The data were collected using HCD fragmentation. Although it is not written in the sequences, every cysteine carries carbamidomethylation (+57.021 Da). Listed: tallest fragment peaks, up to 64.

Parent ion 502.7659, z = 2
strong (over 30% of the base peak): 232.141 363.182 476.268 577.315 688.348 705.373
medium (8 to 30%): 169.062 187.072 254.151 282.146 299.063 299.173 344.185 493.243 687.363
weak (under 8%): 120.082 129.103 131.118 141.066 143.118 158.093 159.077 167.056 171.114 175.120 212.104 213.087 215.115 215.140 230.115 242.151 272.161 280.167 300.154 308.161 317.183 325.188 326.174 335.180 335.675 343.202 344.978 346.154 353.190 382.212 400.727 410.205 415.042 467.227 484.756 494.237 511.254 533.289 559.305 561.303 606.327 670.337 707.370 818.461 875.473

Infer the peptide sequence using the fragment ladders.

The precursor appears at m/z 502.7659 with charge 2+; its neutral mass is 1003.517 Da.

y series, C-terminal end first, starting from the mass of water plus a proton (19.018):
y1 175.120: +156.102 = R
y2 232.141: +57.021 = G
y3 363.182: +131.041 = M
y4 476.268: +113.086 = L/I
y5 577.315: +101.047 = T
y6 705.373: +128.058 = Q
y7 818.461: +113.088 = L/I
y8 875.473: +57.012 = G
Beyond the last y ion, up to the whole peptide (MH+): 129.05 = E

b ions in order from the N-terminus, measured from a proton (1.007):
b ion 187.072: +186.065 = a gap, perhaps W, or A + D, or E + G
b ion 300.154: +113.082 = L/I

EGIQTLMGR matches; calculated mass 1003.512 Da. Telling L from I takes more than these masses.

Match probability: 0.99
Labelled peaks:
143.118 → internal GI-CO
158.093 → y1-NH3
159.077 → a2
169.062 → b2-H2O
171.114 → internal GI
175.120 → y1
187.072 → b2
212.104 → internal QT-H2O
215.115 → y2-NH3
215.140 → internal TL
230.115 → internal QT
232.141 → y2
242.151 → internal IQ
272.161 → a3
282.146 → b3-H2O
299.173 → internal GIQ
300.154 → b3
344.185 → y6-H2O++
346.154 → y3-NH3
353.190 → y6++
363.182 → y3
400.727 → y7-H2O++
410.205 → b4-H2O
476.268 → y4
511.254 → b5-H2O
559.305 → y5-H2O
577.315 → y5
687.363 → y6-H2O
688.348 → y6-NH3
705.373 → y6
818.461 → y7
875.473 → y8